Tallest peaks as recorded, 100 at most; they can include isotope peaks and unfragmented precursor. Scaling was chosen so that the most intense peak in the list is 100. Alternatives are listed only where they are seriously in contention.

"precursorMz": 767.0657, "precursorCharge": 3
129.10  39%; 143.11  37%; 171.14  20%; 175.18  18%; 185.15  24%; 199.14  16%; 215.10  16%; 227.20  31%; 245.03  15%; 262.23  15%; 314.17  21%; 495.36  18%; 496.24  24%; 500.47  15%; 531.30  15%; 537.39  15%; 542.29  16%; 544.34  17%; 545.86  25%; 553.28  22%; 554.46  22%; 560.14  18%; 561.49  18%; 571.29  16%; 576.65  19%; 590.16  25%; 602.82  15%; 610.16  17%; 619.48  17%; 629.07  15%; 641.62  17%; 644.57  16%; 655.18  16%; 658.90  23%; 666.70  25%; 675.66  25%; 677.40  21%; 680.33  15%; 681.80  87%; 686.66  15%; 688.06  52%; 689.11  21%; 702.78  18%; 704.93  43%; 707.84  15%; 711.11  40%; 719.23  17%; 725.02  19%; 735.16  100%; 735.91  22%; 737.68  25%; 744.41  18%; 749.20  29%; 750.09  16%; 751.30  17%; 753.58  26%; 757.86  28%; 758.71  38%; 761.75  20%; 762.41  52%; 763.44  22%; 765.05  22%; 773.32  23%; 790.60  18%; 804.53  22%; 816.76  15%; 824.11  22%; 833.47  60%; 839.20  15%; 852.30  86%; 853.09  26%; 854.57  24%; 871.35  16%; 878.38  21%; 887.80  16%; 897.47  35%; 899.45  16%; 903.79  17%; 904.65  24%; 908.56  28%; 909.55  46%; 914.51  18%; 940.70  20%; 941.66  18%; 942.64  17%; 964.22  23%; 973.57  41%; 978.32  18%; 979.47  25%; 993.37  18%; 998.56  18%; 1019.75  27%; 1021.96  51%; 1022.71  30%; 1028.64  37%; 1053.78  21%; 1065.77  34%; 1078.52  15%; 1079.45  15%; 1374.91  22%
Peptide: GISPELGTGLPHSGVGSSIGPHSR [high, 99%]
Chemical formula: C98H159N31O33
Monoisotopic mass: 2298.1717 Da
Mass error: +1.6 ppm
Matched intensity: 25%
Bond coverage: 14 of 23
From protein: MIF4G domain-containing protein (TGME49_254940, S8GIF7)
Residues: 2058-2081
Precursor neutral mass: 2298.175 Da
Order not fixed by the main ion series: G1-I2, P4-E5, G7-T8, P11-S13, G14-V15, G16-S17, S18-I19, P21-H22
Ions assigned:
a2 143.11
b2 171.14
y1 175.18
y2 262.23
y4 496.24
y5 553.28
y12 2+ or b12-H2O 2+ 571.29
y21 3+ 681.80
y14 2+ 688.06
y15 2+ 744.41
y7 753.58
y16 2+ 773.32
y18 2+ 852.30
y9 897.47
y19 2+ 908.56
b22 2+ 1019.75
y21 2+ 1021.96
y11 1053.78
y14 1374.91

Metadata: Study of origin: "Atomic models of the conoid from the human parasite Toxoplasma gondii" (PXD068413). The sample derives from Toxoplasma gondii. Cleavage enzyme: trypsin. Recorded on Orbitrap Eclipse. Fragment tolerance: 0.5 m/z.